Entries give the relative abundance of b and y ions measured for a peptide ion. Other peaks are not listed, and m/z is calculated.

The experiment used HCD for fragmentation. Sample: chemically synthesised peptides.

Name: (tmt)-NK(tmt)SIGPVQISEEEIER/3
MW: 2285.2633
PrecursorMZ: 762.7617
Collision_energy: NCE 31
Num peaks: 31
175.119 35 y1
351.239 10 b2^2
394.755 25 b3^2
417.246 15 y3
451.297 70 b4^2
479.808 50 b5^2
528.334 10 b6^2
546.288 15 y4
577.869 60 b7^2
641.898 100 b8^2
664.838 5 y11^2
675.331 20 y5
698.440 60 b9^2
741.956 15 b10^2
788.503 5 b3
804.373 10 y6
806.477 20 b11^2
870.998 25 b12^2
891.405 60 y7
901.587 15 b4
935.520 45 b13^2
958.609 15 b5
972.036 10 y15^2
992.062 10 b14^2
1004.490 45 y8
1056.583 25 b15^2
1132.548 40 y9
1154.730 5 b7
1231.616 10 y10
1328.669 15 y11
1385.691 40 y12

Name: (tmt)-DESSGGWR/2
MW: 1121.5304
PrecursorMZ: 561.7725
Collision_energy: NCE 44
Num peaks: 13
175.119 100 y1
345.197 43 b1
361.198 4 y2
418.220 3 y3
474.240 31 b2
475.241 12 y4
561.272 27 b3
562.273 47 y5
648.304 20 b4
649.305 30 y6
705.325 37 b5
762.347 60 b6
778.348 47 y7

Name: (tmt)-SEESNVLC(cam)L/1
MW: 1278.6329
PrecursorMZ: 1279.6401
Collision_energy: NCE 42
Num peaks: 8
292.133 8 y2
317.202 53 b1
446.245 73 b2
575.287 88 b3
662.319 76 b4
705.360 6 y6
776.362 100 b5
875.431 10 b6

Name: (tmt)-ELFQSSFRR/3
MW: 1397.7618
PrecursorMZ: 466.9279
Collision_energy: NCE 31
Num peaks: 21
175.119 30 y1
239.648 3 y3^2
283.164 2 y4^2
326.680 5 y5^2
331.220 6 y2
359.213 28 b1
390.709 5 y6^2
464.243 8 y7^2
472.297 100 b2
520.785 21 y8^2
565.320 6 y4
612.832 26 b8^2
619.365 61 b3
652.353 14 y5
747.424 13 b4
780.411 5 y6
834.456 4 b5
921.488 3 b6
927.480 2 y7
1040.564 1 y8
1068.556 2 b7

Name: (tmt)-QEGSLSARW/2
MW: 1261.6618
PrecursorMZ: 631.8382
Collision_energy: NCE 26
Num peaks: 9
358.229 2 b1
487.271 2 b2
529.793 7 b8^2
631.325 100 b4
744.409 2 b5
776.405 3 y7
831.441 1 b6
902.478 1 b7
905.448 2 y8

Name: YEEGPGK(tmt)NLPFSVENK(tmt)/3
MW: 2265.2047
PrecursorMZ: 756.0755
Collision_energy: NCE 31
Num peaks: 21
293.113 31 b2
376.276 61 y1
403.234 5 y5^2
422.156 10 b3
479.177 7 b4
490.319 55 y2
495.758 4 b7^2
525.295 43 y7^2
552.780 9 b8^2
609.322 35 b9^2
619.361 86 y3
718.430 39 y4
805.462 61 y5
894.525 9 y12^2
923.035 12 y13^2
952.530 21 y6
987.557 15 y14^2
990.509 6 b7
1049.583 100 y7
1104.552 16 b8
1217.636 15 b9